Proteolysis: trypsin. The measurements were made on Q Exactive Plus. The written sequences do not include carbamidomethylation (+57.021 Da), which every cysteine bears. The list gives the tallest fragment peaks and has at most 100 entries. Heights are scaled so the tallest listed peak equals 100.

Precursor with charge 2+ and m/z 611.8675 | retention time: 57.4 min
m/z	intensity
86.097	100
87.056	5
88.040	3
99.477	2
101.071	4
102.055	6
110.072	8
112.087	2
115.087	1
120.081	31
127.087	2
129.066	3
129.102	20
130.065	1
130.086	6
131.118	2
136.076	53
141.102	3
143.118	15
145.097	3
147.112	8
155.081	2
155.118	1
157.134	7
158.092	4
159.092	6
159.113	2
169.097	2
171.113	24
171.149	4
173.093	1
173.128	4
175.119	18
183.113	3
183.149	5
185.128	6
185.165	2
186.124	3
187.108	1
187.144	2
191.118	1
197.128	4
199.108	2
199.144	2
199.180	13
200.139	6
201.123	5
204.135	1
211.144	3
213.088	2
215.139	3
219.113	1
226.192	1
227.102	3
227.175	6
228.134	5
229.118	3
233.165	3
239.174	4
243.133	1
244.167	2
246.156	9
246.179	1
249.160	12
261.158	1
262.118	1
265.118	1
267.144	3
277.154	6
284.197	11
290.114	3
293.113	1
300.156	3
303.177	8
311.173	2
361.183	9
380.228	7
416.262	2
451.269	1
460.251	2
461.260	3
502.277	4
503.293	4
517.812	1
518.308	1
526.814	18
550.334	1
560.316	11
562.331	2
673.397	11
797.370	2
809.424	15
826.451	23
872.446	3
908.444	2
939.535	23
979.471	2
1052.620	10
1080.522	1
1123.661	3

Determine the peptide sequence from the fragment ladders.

Converting the precursor at m/z 611.8675 (2+) to neutral mass gives 1221.720 Da.

Starting from water plus a proton (19.018), the y series reads from the C-terminus:
y1 175.119: +156.101 = R
y2 246.156: +71.037 = A
y3 303.177: +57.021 = G
y4 416.262: +113.085 = L/I
y5 503.293: +87.031 = S
y6 560.316: +57.023 = G
y7 673.397: +113.081 = L/I
y8 826.451: +153.054 = H(+15.99)
y9 939.535: +113.084 = L/I
y10 1052.620: +113.085 = L/I
y11 1123.661: +71.041 = A
From the last y ion to the intact peptide (MH+): 99.07 = V

b fragments, read from the N-terminus, starting with one proton (1.007):
b2 171.113: +170.106 = possibly A + V, or G + L/I (order not shown)
b3 284.197: +113.084 = L/I
b? 550.334: +266.137 = residues left unassigned

The peptide assignment is VALLH(+15.99)LGSLGAR, for which the calculated mass is 1221.719 Da. The ladders do not distinguish L from I.

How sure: 90%
Fragment annotation: 86.097: immonium L/I, 101.071: int. GA-CO, 110.072: immonium H, 112.087: immonium R-NH3, 129.066: int. GA, 143.118: a2, 157.134: int. AL-CO, 158.092: y1-NH3, 171.113: b2, 173.128: int. SL-CO, 175.119: y1, 183.113: int. SL-H2O, 185.128: int. AL, 199.180: int. LL-CO, 201.123: int. SL, 227.175: int. LL, 246.156: y2, 267.144: int. LH(+15.99), 284.197: b3, 303.177: y3, 380.228: int. LLH(+15.99), 416.262: y4, 451.269: int. ALLH(+15.99), 503.293: y5, 517.812: y10-H2O 2+, 526.814: y10 2+, 550.334: b5, 560.316: y6, 562.331: y11 2+, 673.397: y7, 809.424: y8-NH3, 826.451: y8, 939.535: y9, 1052.620: y10, 1123.661: y11